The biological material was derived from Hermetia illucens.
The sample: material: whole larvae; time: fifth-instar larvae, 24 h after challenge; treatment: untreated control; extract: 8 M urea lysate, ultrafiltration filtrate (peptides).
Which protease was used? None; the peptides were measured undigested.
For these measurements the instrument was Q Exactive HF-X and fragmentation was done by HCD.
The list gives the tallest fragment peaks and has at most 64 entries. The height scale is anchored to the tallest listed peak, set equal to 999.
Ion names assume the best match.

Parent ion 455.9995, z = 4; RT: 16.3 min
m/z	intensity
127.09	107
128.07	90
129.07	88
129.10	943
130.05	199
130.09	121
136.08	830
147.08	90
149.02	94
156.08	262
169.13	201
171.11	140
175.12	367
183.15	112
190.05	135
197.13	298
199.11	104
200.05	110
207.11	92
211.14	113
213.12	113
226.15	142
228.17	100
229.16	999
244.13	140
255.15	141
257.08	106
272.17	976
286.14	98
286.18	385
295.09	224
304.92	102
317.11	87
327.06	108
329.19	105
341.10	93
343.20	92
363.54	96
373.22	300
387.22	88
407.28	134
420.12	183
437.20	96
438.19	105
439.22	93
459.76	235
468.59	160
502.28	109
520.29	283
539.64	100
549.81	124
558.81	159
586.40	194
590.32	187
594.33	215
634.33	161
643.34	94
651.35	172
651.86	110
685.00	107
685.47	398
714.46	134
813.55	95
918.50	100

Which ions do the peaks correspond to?
175.12,y1
272.17,y2
373.22,y3
520.29,y4
634.33,y5
918.50,b7
459.76,b7^2
558.81,b9^2
594.33,b10^2
651.35,b11^2
255.15,y2-NH3
502.28,y4-H2O
329.19,b5-H2O^2
549.81,b9-H2O^2
136.08,immonium Y

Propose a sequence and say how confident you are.
YNRIKKDPTANFTPR (0.99)